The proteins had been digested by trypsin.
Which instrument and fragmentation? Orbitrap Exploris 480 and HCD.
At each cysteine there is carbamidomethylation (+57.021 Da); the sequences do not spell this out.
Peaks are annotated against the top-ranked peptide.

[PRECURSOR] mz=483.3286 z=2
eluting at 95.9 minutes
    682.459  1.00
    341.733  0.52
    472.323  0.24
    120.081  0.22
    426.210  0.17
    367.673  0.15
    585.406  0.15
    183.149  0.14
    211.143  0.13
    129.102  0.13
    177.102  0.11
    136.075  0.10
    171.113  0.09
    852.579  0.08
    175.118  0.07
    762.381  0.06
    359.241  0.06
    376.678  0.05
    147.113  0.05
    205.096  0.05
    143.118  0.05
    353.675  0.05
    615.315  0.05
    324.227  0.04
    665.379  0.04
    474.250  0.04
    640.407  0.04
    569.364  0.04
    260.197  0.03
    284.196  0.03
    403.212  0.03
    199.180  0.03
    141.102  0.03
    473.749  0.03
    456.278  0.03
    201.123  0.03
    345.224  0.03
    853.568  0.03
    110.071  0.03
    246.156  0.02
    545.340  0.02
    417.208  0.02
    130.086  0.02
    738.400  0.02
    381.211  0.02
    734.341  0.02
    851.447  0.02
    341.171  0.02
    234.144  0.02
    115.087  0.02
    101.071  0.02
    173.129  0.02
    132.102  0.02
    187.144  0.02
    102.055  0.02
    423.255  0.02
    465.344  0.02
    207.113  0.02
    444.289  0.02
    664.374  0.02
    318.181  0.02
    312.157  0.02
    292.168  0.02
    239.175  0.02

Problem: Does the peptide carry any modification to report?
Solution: The answer is no.

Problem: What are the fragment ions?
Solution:
a2 143.118
b2 171.113
y1 175.118
int. IP-CO 183.149
int. IP 211.143
y2 246.156
b3 284.196
int. IPL 324.227
y6(2+) 341.733
y3 359.241
y4 472.323
y5 585.406
y6 682.459

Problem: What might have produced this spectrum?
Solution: LGIPLLIAR
How sure: 99%
Next best: none found